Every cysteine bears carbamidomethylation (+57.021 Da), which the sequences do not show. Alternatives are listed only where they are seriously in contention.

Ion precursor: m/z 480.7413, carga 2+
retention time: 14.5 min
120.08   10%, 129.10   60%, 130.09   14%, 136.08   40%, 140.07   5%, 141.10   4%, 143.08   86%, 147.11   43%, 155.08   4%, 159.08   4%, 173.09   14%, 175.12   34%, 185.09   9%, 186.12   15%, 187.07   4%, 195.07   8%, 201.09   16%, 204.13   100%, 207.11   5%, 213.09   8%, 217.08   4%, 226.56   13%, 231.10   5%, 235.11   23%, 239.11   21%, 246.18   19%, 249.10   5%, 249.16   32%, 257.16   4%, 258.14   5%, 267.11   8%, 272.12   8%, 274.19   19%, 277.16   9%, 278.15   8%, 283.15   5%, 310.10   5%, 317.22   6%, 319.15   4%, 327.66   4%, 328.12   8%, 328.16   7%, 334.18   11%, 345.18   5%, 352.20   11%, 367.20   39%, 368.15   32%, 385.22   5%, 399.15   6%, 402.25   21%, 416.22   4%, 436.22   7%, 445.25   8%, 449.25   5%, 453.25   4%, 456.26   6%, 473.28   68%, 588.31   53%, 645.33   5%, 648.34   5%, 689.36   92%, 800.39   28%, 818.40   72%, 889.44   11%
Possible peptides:
1. AAETDAQVR (99%)
Bond coverage: 8 of 8 | Species: Fervidobacterium pennivorans | Peptide ends: one end was not made by the enzyme
Matched peaks:
120.08   10% = ?, 129.10   60% = ?, 130.09   14% = ?, 136.08   40% = ?, 140.07   5% = ?, 141.10   4% = ?, 143.08   86% = b(2), 147.11   43% = ?, 155.08   4% = ?, 159.08   4% = int(DA-CO), 173.09   14% = int(AE-CO), 175.12   34% = y(1), 185.09   9% = ?, 186.12   15% = ?, 187.07   4% = int(DA), 195.07   8% = ?, 201.09   16% = int(AE), 204.13   100% = ?, 207.11   5% = ?, 213.09   8% = int(ET-H2O), 217.08   4% = int(TD), 226.56   13% = ?, 231.10   5% = int(ET), 235.11   23% = ?, 239.11   21% = ?, 246.18   19% = ?, 249.10   5% = ?, 249.16   32% = ?, 257.16   4% = y(2)-NH3, 258.14   5% = ?, 267.11   8% = ?, 272.12   8% = b(3), 274.19   19% = y(2), 277.16   9% = ?, 278.15   8% = ?, 283.15   5% = ?, 310.10   5% = ?, 317.22   6% = ?, 319.15   4% = ?, 327.66   4% = ?, 328.12   8% = ?, 328.16   7% = ?, 334.18   11% = ?, 345.18   5% = y(6)^2, 352.20   11% = ?, 367.20   39% = ?, 368.15   32% = ?, 385.22   5% = y(3)-NH3, 399.15   6% = ?, 402.25   21% = y(3), 416.22   4% = ?, 436.22   7% = y(8)-H2O^2, 445.25   8% = ?, 449.25   5% = ?, 453.25   4% = ?, 456.26   6% = y(4)-NH3, 473.28   68% = y(4), 588.31   53% = y(5), 645.33   5% = ?, 648.34   5% = ?, 689.36   92% = y(6), 800.39   28% = y(7)-H2O, 818.40   72% = y(7), 889.44   11% = y(8)

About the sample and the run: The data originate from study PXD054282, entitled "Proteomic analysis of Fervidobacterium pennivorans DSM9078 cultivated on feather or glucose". The specimen is from Fervidobacterium pennivorans DSM 9078. Enzymatic digestion was performed using trypsin. MS used: Orbitrap Exploris 480.